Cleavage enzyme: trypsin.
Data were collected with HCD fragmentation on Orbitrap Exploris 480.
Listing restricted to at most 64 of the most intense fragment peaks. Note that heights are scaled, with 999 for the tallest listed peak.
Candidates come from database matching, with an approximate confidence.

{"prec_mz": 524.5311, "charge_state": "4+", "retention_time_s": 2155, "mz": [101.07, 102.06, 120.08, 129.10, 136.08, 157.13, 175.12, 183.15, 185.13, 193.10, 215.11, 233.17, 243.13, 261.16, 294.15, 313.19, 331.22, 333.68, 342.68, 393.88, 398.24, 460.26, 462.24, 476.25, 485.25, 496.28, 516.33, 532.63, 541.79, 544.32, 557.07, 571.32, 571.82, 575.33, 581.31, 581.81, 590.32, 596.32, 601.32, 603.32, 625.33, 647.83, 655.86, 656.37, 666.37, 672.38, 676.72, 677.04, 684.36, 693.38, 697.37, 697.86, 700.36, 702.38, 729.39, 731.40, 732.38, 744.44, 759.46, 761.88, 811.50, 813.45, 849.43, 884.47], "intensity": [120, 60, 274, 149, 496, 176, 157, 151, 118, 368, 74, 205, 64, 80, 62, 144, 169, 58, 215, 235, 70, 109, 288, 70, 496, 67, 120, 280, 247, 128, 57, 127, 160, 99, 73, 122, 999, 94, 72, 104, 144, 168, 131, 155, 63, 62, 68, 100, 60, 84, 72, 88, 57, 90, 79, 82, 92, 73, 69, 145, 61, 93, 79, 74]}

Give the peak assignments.
101.07 Q immonium, 102.06 E immonium, 120.08 F immonium, 157.13 a2+, 175.12 y1+, 185.13 b2+, 215.11 internal VD, 233.17 internal FL-CO, 243.13 internal LE, 261.16 internal FL, 313.19 b3+, 331.22 y2+, 333.68 y5-H2O++, 342.68 y5++, 393.88 y10+++, 460.26 b4+, 476.25 y8-H2O++, 485.25 y8++, 541.79 y9++, 581.31 y10-H2O++, 581.81 y10-NH3++, 590.32 y10++, 647.83 y11++, 684.36 y5+, 697.37 y12++, 697.86 y12++ 13C, 702.38 b6+, 761.88 y13++

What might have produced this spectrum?
ALQFLEVDPLGLDHTDRR, 0.99

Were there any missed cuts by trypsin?
1 left uncut: after R17.

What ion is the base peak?
It is y10++ at m/z 590.32: the last 10 residues (PLGLDHTDRR), charge 2+.